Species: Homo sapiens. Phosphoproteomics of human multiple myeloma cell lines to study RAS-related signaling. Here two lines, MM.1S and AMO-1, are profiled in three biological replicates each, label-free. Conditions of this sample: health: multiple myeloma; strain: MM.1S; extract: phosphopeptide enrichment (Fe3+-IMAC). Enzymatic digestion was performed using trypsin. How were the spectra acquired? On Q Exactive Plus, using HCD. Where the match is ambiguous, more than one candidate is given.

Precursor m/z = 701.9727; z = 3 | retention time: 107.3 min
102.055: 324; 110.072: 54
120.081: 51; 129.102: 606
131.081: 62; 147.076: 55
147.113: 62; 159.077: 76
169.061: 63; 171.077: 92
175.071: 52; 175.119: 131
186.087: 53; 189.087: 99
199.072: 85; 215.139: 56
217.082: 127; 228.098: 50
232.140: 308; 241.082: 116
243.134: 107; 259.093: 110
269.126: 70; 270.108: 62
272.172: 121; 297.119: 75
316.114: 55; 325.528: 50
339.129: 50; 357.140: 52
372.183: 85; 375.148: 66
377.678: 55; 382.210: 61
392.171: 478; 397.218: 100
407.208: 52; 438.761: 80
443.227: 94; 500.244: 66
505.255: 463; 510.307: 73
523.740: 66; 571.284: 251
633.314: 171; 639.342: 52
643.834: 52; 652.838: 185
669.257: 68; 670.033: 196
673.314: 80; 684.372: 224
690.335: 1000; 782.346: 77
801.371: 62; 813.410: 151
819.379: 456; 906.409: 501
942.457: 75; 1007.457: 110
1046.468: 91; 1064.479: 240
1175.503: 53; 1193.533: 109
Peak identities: 175.119 y1 | 232.140 y2 | 392.171 y3 | 505.255 y4 | 633.314 y5 | 690.335 y6 | 819.379 y7 | 906.409 y8 | 1007.457 y9 | 1064.479 y10 | 175.071 b2 | 669.257 b7 | 782.346 b8 | 375.148 y3-NH3 | 673.314 y6-NH3 | 801.371 y7-H2O | 1046.468 y10-H2O | 523.740 y10-H2O++ | 1175.503 y11-H2O | 372.183 b4-H3PO4 | 443.227 b5-H3PO4 | 500.244 b6-H3PO4 | 571.284 b7-H3PO4 | 684.372 b8-H3PO4 | 813.410 b9-H3PO4 | 407.208 b9-H3PO4++ | 942.457 b10-H3PO4 | 147.076 a2 | 131.081 int GT-CO | 159.077 int GT | 171.077 int TS-H2O | 186.087 int GQ | 189.087 int TS | 199.072 int SE-H2O | 215.139 int LE-CO | 217.082 int SE | 241.082 int EE-H2O | 243.134 int LE | 259.093 int EE | 316.114 int EEG | 102.055 immonium E
First choice: SSKS(+79.97)AGALEEGTSEGQLC(+57.02)GR
ID confidence: 80%
Other contenders: SS(+79.97)KSAGALEEGTSEGQLC(+57.02)GR (10%); S(+79.97)SKSAGALEEGTSEGQLC(+57.02)GR (5%)
The peaks do not settle the modification site.
Protein: Armadillo repeat-containing protein 10 (ARMC10, Q8N2F6); Organism: Homo sapiens; Measured neutral mass: 2102.896 Da